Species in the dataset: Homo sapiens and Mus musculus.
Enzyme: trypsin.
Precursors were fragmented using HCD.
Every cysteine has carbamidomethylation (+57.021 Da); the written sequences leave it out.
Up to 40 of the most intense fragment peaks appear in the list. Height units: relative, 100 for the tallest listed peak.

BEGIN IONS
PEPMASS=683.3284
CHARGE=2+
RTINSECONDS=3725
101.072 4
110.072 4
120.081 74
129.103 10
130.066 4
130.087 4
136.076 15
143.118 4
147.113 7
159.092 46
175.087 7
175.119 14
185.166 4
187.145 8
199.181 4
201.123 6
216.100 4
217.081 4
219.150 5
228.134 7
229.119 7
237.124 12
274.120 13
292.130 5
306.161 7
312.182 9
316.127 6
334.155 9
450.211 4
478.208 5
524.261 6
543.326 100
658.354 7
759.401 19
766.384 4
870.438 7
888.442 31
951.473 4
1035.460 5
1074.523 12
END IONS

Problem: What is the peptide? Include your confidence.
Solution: GSFWETDPGTIR
Confidence in the match: almost certain, 99%
Not ruled out: n/a

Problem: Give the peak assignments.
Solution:
543.326 y5
120.081 immonium F
159.092 immonium W
888.442 y8
759.401 y7
175.119 y1
274.120 b3-H2O
1074.523 y9
334.155 FW internal
306.161 FW-CO internal
870.438 y8-H2O
658.354 y6
316.127 WE internal
292.130 b3
478.208 b4
217.081 TD internal
450.211 a4